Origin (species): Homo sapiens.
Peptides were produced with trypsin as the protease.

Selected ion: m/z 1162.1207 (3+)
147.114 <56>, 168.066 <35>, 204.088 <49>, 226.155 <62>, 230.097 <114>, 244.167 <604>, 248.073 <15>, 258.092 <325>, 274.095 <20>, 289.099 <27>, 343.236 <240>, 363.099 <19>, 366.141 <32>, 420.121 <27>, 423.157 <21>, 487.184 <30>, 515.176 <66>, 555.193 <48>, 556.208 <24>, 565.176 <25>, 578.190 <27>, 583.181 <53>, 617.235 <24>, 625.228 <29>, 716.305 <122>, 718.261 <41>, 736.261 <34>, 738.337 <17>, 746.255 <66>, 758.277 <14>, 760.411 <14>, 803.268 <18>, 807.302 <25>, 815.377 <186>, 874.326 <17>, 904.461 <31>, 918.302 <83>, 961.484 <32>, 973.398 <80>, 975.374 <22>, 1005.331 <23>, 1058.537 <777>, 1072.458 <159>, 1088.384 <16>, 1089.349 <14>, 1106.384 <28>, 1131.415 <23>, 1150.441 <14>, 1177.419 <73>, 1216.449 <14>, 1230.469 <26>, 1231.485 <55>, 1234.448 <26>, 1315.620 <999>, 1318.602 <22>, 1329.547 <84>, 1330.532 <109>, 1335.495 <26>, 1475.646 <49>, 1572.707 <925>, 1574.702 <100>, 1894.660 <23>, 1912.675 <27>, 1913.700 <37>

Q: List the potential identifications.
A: C(cam)SDGYYGDSTAGTSSDC(cam)QPC(cam)PC(cam)PGGSSC(cam)AVVPK
How sure: very high, 99%

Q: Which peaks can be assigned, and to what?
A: 147.114 (y1+); 226.155 (y2-H2O+); 230.097 (internal PC(cam)-CO); 244.167 (y2+); 248.073 (b2+); 258.092 (internal PC(cam)); 289.099 (internal C(cam)Q); 343.236 (y3+); 363.099 (b3+); 420.121 (b4+); 423.157 (internal SDGY); 515.176 (internal PC(cam)PC(cam)); 555.193 (a5+); 565.176 (b5-H2O+); 583.181 (b5+); 738.337 (y14++); 746.255 (b6+); 760.411 (y7+); 803.268 (b7+); 904.461 (y9+); 918.302 (b8+); 961.484 (y10+); 1005.331 (b9+); 1058.537 (y11+); 1106.384 (b10+); 1177.419 (b11+); 1234.448 (b12+); 1315.620 (y13+); 1335.495 (b13+); 1475.646 (y14+); 1572.707 (y15+); 1894.660 (b18-H2O+); 1912.675 (b18+)

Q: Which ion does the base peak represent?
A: At m/z 1315.620 the ion is y13+, which denotes the last 13 residues (PCPGGSSCAVVPK), charge 1+.

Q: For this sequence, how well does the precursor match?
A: The error is -0.4 ppm relative to the theoretical m/z of 1162.1212.

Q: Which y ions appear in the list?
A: y1, y2, y3, y7, y9, y10, y11, y13, y14 and y15.